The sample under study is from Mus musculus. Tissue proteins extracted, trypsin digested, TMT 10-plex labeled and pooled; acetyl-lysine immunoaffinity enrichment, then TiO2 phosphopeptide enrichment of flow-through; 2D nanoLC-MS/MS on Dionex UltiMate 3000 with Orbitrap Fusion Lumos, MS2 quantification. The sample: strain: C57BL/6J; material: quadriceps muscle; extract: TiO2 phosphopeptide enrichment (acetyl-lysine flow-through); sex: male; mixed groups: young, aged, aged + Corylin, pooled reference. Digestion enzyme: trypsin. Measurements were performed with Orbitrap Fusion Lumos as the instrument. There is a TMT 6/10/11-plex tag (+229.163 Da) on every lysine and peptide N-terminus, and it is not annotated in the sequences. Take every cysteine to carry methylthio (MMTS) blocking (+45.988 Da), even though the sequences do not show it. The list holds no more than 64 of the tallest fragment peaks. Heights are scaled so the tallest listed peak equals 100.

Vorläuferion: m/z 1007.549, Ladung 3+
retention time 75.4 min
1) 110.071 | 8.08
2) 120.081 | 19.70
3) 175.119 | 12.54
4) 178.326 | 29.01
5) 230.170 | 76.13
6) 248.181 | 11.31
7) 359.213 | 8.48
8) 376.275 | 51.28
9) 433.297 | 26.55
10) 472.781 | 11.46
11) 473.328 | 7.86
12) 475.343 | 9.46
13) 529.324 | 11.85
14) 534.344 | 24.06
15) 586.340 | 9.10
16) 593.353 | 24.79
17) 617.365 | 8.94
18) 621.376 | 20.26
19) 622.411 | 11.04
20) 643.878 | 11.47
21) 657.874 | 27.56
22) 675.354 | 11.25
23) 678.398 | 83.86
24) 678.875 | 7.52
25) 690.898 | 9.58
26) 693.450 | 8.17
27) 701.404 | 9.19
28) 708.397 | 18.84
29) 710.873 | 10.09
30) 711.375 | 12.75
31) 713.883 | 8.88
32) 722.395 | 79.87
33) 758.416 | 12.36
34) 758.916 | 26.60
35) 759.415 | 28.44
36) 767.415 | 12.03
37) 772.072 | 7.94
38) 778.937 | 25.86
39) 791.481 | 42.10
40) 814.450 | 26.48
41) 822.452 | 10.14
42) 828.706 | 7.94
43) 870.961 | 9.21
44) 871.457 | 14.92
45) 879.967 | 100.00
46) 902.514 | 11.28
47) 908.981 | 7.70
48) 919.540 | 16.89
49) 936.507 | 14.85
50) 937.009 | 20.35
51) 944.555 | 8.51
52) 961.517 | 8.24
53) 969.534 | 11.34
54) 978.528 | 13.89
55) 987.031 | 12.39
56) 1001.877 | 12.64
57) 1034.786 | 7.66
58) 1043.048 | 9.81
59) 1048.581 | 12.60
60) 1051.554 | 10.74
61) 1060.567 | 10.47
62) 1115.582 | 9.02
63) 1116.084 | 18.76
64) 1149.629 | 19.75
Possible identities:
#1 ENKNLQEEISDLTEQLGSTGK - 99%
Calculated monoisotopic mass: 3019.6282 Da
Explained intensity: 68%
Backbone bonds with an ion: 18 of 20
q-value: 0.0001
Protein: Myosin-7 (Myh7, Q91Z83)
Residues: 1501-1521
Taxon: Mus musculus
Neutral mass: 3019.625 Da
Residues the ladder does not order: N2-N4
Interpreted peaks:
1) 110.071 | 8.08 = unknown
2) 120.081 | 19.70 = unknown
3) 175.119 | 12.54 = unknown
4) 178.326 | 29.01 = unknown
5) 230.170 | 76.13 = tag ion
6) 248.181 | 11.31 = unknown
7) 359.213 | 8.48 = b1
8) 376.275 | 51.28 = y1
9) 433.297 | 26.55 = y2
10) 472.781 | 11.46 = b4^2
11) 473.328 | 7.86 = unknown
12) 475.343 | 9.46 = unknown
13) 529.324 | 11.85 = b5^2
14) 534.344 | 24.06 = y3
15) 586.340 | 9.10 = unknown
16) 593.353 | 24.79 = b6^2
17) 617.365 | 8.94 = unknown
18) 621.376 | 20.26 = y4
19) 622.411 | 11.04 = unknown
20) 643.878 | 11.47 = unknown
21) 657.874 | 27.56 = b7^2
22) 675.354 | 11.25 = unknown
23) 678.398 | 83.86 = y5
24) 678.875 | 7.52 = unknown
25) 690.898 | 9.58 = unknown
26) 693.450 | 8.17 = unknown
27) 701.404 | 9.19 = unknown
28) 708.397 | 18.84 = unknown
29) 710.873 | 10.09 = unknown
30) 711.375 | 12.75 = unknown
31) 713.883 | 8.88 = b8-NH3^2
32) 722.395 | 79.87 = b8^2
33) 758.416 | 12.36 = unknown
34) 758.916 | 26.60 = unknown
35) 759.415 | 28.44 = unknown
36) 767.415 | 12.03 = unknown
37) 772.072 | 7.94 = unknown
38) 778.937 | 25.86 = b9^2
39) 791.481 | 42.10 = y6
40) 814.450 | 26.48 = unknown
41) 822.452 | 10.14 = b10^2
42) 828.706 | 7.94 = unknown
43) 870.961 | 9.21 = b11-H2O^2
44) 871.457 | 14.92 = b11-NH3^2
45) 879.967 | 100.00 = b11^2
46) 902.514 | 11.28 = y7-NH3
47) 908.981 | 7.70 = unknown
48) 919.540 | 16.89 = y7
49) 936.507 | 14.85 = b12^2
50) 937.009 | 20.35 = b12^2 13C
51) 944.555 | 8.51 = b4
52) 961.517 | 8.24 = unknown
53) 969.534 | 11.34 = unknown
54) 978.528 | 13.89 = b13-NH3^2
55) 987.031 | 12.39 = b13^2
56) 1001.877 | 12.64 = precursor-NH3^3
57) 1034.786 | 7.66 = unknown
58) 1043.048 | 9.81 = b14-NH3^2
59) 1048.581 | 12.60 = y8
60) 1051.554 | 10.74 = b14^2
61) 1060.567 | 10.47 = unknown
62) 1115.582 | 9.02 = b15^2
63) 1116.084 | 18.76 = b15^2 13C
64) 1149.629 | 19.75 = y9